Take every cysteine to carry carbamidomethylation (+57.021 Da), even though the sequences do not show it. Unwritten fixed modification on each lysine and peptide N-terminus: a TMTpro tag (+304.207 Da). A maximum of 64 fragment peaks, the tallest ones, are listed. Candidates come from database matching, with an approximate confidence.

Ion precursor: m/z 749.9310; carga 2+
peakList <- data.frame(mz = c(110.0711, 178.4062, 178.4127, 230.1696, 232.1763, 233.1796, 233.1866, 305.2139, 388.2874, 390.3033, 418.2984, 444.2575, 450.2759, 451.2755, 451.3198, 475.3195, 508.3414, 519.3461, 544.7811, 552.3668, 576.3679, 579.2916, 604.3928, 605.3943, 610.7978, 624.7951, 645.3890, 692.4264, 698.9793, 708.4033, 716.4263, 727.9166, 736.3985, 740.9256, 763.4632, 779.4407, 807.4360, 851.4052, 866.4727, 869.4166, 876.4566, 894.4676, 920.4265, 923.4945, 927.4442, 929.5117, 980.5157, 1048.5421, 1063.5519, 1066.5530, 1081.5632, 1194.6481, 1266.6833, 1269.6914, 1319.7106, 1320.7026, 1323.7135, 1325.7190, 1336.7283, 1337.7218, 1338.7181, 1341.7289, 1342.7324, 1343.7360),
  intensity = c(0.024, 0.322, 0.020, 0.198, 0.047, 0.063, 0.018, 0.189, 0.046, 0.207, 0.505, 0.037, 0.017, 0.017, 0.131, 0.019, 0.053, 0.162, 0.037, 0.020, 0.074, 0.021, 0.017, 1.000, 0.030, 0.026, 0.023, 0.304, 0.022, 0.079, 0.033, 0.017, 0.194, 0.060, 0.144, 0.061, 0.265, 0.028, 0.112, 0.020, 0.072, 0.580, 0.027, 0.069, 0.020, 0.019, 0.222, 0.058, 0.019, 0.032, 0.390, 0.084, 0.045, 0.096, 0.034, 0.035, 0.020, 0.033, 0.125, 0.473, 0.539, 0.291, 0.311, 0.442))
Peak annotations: y1 +K 451.3198, y2 +G 508.3414, y3 +P 605.3943, y4 +S 692.4264, y5 +A 763.4632, y6 +C 923.4945, y7 +G 980.5157, y8 +T 1081.5632, b1 +I 418.2984, b2 +T 519.3461, b3 +G 576.3679, b4 +C 736.3985, b5 +A 807.4360, b6 +S 894.4676, b8 +PG 1048.5421, y8-H2O 1063.5519, b6-H2O 876.4566, a1 390.3033, a4 708.4033, a5 779.4407, a6 866.4727, precursor-H2O 2+ 740.9256, cleaved tag 305.2139
Assignment: ITGCASPGK 0.99
Precursor error: +0.3 ppm; Intensity explained: 57%; Organism: Homo sapiens; Residues the ladder does not order: none

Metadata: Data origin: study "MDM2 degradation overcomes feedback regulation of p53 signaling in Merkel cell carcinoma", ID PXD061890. The sample originates from Homo sapiens. Proteolysis: trypsin. How were the spectra acquired? On Orbitrap Fusion Lumos, using HCD.